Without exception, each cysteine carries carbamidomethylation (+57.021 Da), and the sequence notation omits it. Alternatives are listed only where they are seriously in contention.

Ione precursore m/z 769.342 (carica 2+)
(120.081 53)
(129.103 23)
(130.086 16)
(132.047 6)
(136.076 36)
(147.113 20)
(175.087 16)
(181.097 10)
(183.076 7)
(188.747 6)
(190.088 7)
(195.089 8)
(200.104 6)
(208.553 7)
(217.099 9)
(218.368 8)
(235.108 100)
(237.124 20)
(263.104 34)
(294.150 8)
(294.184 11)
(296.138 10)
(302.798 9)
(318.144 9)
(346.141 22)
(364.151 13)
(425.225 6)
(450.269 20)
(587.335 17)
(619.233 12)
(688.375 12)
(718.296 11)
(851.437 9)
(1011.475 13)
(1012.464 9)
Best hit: DFTYCYTHGVFK - very high, 99%
Theoretical neutral mass: 1536.6708 Da
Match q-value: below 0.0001
From protein: Aldehyde ferredoxin oxidoreductase (PMI0069, B4EU06)
Protein positions: 386-397
Organism: Proteus mirabilis
Neutral mass: 1536.669 Da
Marked peaks: 235.108 a(2); 120.081 F immonium; 136.076 Y immonium; 263.104 b(2); 129.103 y(1)-H2O; 346.141 b(3)-H2O; 147.113 y(1); 450.269 y(4); 587.335 y(5); 130.086 y(1)-NH3; 364.151 b(3); 1011.475 y(8); 688.375 y(6); 294.184 y(2); 296.138 int(THG); 851.437 y(7); 195.089 int(HG)

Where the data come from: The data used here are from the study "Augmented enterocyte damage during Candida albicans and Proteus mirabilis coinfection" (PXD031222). Species listed for the study: Candida albicans and Proteus mirabilis HI4320. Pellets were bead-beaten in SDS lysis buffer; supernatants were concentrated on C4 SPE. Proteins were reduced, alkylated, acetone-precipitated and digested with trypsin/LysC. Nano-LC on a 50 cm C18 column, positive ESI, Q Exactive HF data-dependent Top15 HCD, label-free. Recorded for this sample: strain: HI4320; medium: KBM cell culture medium; treatment: none (unconditioned medium); time: 5 h. Proteolytic enzyme: trypsin. Data were collected on Q Exactive HF.